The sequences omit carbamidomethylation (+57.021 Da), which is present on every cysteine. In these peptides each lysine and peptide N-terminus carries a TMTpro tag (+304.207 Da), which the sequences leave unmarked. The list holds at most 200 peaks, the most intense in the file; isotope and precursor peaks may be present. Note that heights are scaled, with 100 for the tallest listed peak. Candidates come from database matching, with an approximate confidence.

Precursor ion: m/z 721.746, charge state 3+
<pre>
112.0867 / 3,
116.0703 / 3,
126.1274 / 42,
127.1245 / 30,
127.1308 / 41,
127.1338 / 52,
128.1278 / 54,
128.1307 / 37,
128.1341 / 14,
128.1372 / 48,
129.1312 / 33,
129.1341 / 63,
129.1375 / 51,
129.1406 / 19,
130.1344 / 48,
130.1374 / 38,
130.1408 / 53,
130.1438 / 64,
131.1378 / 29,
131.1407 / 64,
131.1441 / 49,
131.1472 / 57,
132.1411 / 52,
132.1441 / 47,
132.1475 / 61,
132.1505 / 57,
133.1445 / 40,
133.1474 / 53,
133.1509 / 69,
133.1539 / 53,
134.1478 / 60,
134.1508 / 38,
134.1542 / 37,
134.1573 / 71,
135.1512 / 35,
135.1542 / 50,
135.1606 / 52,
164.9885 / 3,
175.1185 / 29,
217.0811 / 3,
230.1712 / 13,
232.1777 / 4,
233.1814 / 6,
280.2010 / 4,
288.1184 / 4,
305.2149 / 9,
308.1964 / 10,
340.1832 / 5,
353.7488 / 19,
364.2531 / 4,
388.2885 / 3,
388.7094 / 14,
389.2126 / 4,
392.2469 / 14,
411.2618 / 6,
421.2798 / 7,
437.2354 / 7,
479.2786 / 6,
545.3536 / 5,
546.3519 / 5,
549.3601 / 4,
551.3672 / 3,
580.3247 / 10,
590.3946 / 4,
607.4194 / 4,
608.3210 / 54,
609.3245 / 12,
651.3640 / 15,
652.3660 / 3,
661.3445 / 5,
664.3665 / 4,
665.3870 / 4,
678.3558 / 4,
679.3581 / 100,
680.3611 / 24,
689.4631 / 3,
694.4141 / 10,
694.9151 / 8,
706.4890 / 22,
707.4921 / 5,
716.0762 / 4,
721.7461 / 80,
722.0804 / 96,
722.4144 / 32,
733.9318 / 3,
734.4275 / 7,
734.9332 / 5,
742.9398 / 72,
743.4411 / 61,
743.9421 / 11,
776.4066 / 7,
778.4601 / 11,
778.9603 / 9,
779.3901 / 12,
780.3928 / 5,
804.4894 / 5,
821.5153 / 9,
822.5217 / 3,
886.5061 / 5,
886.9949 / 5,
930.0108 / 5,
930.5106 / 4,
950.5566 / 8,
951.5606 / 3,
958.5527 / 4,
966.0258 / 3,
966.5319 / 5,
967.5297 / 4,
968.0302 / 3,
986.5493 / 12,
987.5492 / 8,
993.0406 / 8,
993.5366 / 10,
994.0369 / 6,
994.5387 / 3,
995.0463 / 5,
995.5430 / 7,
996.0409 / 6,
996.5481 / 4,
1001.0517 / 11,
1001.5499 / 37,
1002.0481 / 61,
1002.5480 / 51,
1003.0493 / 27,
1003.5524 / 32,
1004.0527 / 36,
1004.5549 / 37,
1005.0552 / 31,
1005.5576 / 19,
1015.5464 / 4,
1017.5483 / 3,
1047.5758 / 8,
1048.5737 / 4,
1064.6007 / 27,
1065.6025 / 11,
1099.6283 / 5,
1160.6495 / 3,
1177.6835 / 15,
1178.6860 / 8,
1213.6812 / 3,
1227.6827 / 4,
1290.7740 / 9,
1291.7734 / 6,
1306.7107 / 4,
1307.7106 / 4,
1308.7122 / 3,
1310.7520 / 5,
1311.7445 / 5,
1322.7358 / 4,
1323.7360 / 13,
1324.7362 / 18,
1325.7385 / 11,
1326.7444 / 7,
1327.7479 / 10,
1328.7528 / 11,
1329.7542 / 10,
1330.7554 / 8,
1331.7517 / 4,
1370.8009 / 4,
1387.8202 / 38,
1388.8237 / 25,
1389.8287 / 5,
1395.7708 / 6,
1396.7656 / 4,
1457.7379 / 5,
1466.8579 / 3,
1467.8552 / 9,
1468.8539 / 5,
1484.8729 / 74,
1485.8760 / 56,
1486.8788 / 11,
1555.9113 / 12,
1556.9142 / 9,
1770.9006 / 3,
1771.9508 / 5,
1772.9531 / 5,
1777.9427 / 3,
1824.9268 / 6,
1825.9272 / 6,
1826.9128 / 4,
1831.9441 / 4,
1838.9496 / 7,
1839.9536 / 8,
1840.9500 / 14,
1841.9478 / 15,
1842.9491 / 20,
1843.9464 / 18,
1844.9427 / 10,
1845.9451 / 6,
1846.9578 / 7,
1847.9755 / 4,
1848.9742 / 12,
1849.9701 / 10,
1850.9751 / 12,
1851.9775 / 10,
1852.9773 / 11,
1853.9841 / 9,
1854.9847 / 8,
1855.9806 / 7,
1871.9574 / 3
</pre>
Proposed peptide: SSEAPPLINEDVKR (99%)
Modified residues: only the fixed ones | Molecular formula: C82[13C]14H161N21[15N]4O30 | Calculated mass: 2162.2192 Da | Bond coverage: 13 of 13 | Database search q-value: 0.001 | Protein: Dolichyl-diphosphooligosaccharide--protein glycosyltransferase subunit 1 (RPN1, P04843) | Position in protein: 25-38 | Observed mass: 2162.216 Da | Termini: one end was not made by the enzyme
Explained peaks:
679.3581  b_4+
722.0804  parent+++ isotope
721.7461  parent+++
1484.8729  y_10+
742.9398  y_10++
134.1573  tag reporter
133.1509  tag reporter
131.1407  tag reporter
130.1438  tag reporter
129.1341  tag reporter
743.4411  y_10++ isotope
132.1475  tag reporter
134.1478  tag reporter
131.1472  tag reporter
132.1505  tag reporter
1485.8760  y_10+ isotope
128.1278  tag reporter
608.3210  b_3+
133.1474  tag reporter
130.1408  tag reporter
133.1539  tag reporter
135.1606  tag reporter
132.1411  tag reporter
127.1338  tag reporter
129.1375  tag reporter
135.1542  tag reporter
131.1441  tag reporter
128.1372  tag reporter
130.1344  tag reporter
132.1441  tag reporter
126.1274  tag reporter
127.1308  tag reporter
133.1445  tag reporter
1387.8202  y_9+
130.1374  tag reporter
134.1508  tag reporter
128.1307  tag reporter
134.1542  tag reporter
135.1512  tag reporter
129.1312  tag reporter
722.4144  parent+++ 2nd isotope
127.1245  tag reporter
175.1185  y_1+
131.1378  tag reporter
1064.6007  y_6+
1388.8237  y_9+ isotope
680.3611  b_4+ isotope
706.4890  y_3+
353.7488  y_3++
129.1406  tag reporter
651.3640  a_4+
1177.6835  y_7+
392.2469  b_1+
128.1341  tag reporter
609.3245  b_3+ isotope
986.5493  b_7+
1555.9113  y_11+
1486.8788  y_10+ 2nd isotope
1065.6025  y_6+ isotope
743.9421  y_10++ 2nd isotope
778.4601  y_11++
694.4141  y_9++
580.3247  a_3+
308.1964  PPL internal
821.5153  y_4+
1290.7740  y_8+
778.9603  y_11++ isotope
305.2149  intact tag
1556.9142  y_11+ isotope
1467.8552  y_10-NH3+
694.9151  y_9++ isotope
987.5492  b_7+ isotope
1178.6860  y_7+ isotope
1047.5758  y_6-NH3+
950.5566  y_5+
734.4275  y_10-NH3++
776.4066  b_5+
421.2798  PPLI internal
479.2786  b_2+
411.2618  y_4++
1291.7734  y_8+ isotope
1468.8539  y_10-NH3+ isotope
734.9332  y_10-NH3++ isotope
804.4894  y_4-NH3+
1457.7379  b_11+
661.3445  b_4-H2O+
1099.6283  b_8+
707.4921  y_3+ isotope
1389.8287  y_9+ 2nd isotope
1370.8009  y_9-NH3+
590.3946  y_2-NH3+
607.4194  y_2+
288.1184  SEA internal
716.0762  parent-NH3+++
1048.5737  y_6-NH3+ isotope
664.3665  PPLINE internal
364.2531  a_1+
958.5527  a_7+
652.3660  a_4+ isotope
1213.6812  b_9+
822.5217  y_4+ isotope
689.4631  y_3-NH3+
1160.6495  y_7-NH3+
112.0867  R-NH3 immonium
733.9318  y_10-H2O++
1466.8579  y_10-H2O+
217.0811  SE internal
951.5606  y_5+ isotope

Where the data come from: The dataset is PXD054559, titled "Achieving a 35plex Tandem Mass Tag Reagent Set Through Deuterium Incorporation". Species sampled: Homo sapiens. The sample: material: cells. The proteins were cleaved with trypsin. Fragmentation mode: HCD.